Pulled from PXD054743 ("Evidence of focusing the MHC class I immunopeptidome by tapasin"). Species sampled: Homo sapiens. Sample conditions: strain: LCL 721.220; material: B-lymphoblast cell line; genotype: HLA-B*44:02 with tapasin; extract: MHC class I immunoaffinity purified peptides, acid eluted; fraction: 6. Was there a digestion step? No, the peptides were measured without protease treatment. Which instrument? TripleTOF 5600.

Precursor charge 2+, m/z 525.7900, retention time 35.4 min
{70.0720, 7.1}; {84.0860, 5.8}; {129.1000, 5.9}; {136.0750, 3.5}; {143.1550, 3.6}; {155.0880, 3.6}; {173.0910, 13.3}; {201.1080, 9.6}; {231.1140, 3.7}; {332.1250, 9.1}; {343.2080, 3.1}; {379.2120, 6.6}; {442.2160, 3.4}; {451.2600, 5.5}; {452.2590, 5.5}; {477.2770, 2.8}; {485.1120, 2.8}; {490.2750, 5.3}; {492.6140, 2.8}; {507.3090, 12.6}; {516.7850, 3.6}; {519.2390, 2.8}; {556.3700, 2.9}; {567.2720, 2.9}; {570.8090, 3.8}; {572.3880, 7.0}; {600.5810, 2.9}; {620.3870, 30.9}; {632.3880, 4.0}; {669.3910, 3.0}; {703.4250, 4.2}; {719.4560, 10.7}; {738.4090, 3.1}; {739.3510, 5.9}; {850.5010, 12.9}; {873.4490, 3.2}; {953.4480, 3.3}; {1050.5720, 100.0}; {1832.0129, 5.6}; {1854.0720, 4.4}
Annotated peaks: {"y3": 379.21, "y4": 507.31, "y5": 620.39, "y6": 719.46, "y7": 850.50, "y8 2+": 490.28, "b3": 332.13, "a2": 173.09, "parent-H2O 2+": 516.79}
Candidate peptides:
#1 AEMVLKGRF [good, 90%]
Elemental formula: C47H79N13O12S
Mass error: -3.6 ppm
Source protein: FAD-dependent oxidoreductase domain-containing protein 1 (FOXRED1, Q96CU9)
Measured neutral mass: 1049.565 Da